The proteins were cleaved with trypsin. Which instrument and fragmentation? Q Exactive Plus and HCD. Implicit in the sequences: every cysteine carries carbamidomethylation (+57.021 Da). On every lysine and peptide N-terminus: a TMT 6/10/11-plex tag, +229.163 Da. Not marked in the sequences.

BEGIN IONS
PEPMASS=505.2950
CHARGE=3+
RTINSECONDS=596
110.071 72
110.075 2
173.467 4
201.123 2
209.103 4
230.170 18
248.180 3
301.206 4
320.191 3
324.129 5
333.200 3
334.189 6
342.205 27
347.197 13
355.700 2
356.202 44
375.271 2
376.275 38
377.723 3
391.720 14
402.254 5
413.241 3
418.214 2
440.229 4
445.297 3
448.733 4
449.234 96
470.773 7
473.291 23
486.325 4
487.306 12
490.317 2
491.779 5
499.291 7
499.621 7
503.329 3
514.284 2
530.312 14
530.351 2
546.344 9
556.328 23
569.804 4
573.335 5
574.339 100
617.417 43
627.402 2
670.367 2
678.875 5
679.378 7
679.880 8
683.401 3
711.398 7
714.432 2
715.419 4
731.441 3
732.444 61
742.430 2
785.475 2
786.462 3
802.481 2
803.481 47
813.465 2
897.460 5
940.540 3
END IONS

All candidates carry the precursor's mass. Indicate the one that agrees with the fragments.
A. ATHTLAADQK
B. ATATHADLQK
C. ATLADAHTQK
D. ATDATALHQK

ATATHADLQK (B). Per candidate, the matched b and y ions number 4 for A, 16 for B, 6 for C and 4 for D.

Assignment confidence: high
Fragment ions:
m/z 110.071: imm. H
m/z 209.103: internal HA
m/z 230.170: cleaved tag
m/z 301.206: b1
m/z 324.129: internal HAD
m/z 347.197: b5-H2O^2
m/z 356.202: b5^2
m/z 376.275: y1
m/z 391.720: b6^2
m/z 402.254: b2
m/z 440.229: b7-H2O^2
m/z 445.297: a3
m/z 449.234: b7^2
m/z 470.773: y6^2
m/z 473.291: b3
m/z 486.325: y2-H2O
m/z 487.306: y2-NH3
m/z 499.291: p-H2O^3
m/z 499.621: p-NH3^3
m/z 546.344: a4
m/z 556.328: b4-H2O
m/z 569.804: b9^2
m/z 574.339: b4
m/z 617.417: y3
m/z 683.401: a5
m/z 711.398: b5
m/z 714.432: y4-H2O
m/z 715.419: y4-NH3
m/z 732.444: y4
m/z 785.475: y5-H2O
m/z 803.481: y5
m/z 897.460: b7
m/z 940.540: y6